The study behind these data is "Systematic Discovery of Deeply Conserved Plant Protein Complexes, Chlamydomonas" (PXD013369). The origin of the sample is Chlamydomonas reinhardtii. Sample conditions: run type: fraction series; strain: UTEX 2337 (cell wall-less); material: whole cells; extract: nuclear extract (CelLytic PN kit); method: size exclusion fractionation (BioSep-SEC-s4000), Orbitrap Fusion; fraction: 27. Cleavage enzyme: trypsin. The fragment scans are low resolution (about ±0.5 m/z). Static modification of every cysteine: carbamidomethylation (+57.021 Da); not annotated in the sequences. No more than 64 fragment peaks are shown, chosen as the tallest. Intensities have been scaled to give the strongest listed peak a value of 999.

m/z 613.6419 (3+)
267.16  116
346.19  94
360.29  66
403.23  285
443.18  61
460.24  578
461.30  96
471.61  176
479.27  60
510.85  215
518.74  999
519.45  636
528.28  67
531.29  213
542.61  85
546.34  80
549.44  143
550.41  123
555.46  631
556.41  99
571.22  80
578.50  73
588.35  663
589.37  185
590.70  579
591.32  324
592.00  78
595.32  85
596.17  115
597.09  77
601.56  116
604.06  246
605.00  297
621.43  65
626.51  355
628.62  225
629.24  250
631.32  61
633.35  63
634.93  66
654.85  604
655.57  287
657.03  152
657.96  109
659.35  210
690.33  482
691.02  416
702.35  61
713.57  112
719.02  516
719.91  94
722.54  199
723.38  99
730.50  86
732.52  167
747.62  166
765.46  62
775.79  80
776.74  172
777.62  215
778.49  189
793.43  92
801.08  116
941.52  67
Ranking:
1) APAPAAAATASSAAAAGAGGGNR	99%
Modified residues: none | Theoretical neutral mass: 1837.9031 Da | Matched intensity: 49% | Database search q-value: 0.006 | Protein's organism: Chlamydomonas reinhardtii | Neutral mass: 1837.904 Da | Specificity: one end was not made by the enzyme
Interpreted peaks: 346.19 is y3, 403.23 is y4, 443.18 is y5-NH3, 460.24 is y5, 479.27 is b6, 510.85 is b13-H2O^2, 531.29 is y6, 546.34 is b14-H2O^2, 555.46 is b14^2, 588.35 is y7, 589.37 is y7 iso1, 590.70 is b15^2, 621.43 is b8, 626.51 is b16^2, 654.85 is b17^2, 659.35 is y8, 690.33 is b18^2, 719.02 is b19^2, 722.54 is b9, 723.38 is b9 iso1, 730.50 is y9, 747.62 is b20^2, 765.46 is a10, 793.43 is b10, 941.52 is y12-H2O